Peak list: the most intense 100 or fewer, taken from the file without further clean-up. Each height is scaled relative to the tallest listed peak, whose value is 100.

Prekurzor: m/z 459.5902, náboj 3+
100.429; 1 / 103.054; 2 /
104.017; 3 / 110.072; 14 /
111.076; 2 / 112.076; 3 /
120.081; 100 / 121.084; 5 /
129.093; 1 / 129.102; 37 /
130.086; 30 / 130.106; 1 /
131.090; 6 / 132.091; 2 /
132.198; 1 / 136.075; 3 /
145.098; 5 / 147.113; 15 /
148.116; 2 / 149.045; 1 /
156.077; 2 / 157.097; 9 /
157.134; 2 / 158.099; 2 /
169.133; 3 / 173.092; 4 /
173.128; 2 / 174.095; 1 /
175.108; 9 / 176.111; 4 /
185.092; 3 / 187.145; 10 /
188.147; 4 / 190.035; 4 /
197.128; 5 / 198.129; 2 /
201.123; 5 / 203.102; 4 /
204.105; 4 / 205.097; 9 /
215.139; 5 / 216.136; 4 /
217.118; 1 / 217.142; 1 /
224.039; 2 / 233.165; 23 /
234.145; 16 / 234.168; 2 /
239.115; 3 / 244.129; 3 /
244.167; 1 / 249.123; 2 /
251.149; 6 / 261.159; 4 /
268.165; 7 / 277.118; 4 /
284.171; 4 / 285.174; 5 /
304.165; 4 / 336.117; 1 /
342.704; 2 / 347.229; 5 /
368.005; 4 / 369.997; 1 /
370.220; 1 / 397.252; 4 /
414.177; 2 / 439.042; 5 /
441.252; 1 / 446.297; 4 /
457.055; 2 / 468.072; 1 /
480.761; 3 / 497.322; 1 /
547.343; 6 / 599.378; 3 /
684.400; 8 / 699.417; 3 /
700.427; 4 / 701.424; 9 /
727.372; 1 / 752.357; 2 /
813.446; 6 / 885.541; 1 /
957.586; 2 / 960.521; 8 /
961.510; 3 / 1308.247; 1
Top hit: IFGVFEHTVLSK
Confidence: 0.99
Chemical formula: C66H101N15O17 | Precursor mass error: -0.9 ppm | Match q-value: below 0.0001 | Organism: Bacillus subtilis | Precursor neutral mass: 1375.749 Da | Order taken from the database: I1-F2, G3-V4
Explained peaks: y1 = 147.113 | y2 = 234.145 | y3 = 347.229 | y4 = 446.297 | y5 = 547.343 | y6 = 684.400 | y6++ = 342.704 | y7 = 813.446 | y8 = 960.521 | y8++ = 480.761 | b2 = 261.159 | y1-H2O = 129.102 | y1-NH3 = 130.086 | y2-H2O = 216.136 | y2-NH3 = 217.118 | y4-NH3++ = 215.139 | a2 = 233.165 | int GV = 157.097 | int TV-CO = 173.128 | int TV = 201.123 | int FG = 205.097 | int HT = 239.115 | int FE-CO = 249.123 | int FE = 277.118 | int FGV = 304.165 | int FEH = 414.177 | imm. H = 110.072 | imm. F = 120.081 | imm. H isotope = 111.076 | imm. F isotope = 121.084 | y1-H2O isotope = 130.106 | y1-NH3 isotope = 131.090 | y1 isotope = 148.116 | int GV isotope = 158.099 | a2 isotope = 234.168

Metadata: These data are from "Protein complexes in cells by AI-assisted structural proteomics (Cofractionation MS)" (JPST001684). The analysed material came from Bacillus subtilis subsp. subtilis str. 168. Enzyme used for proteolysis: trypsin. The spectra were recorded on Q Exactive.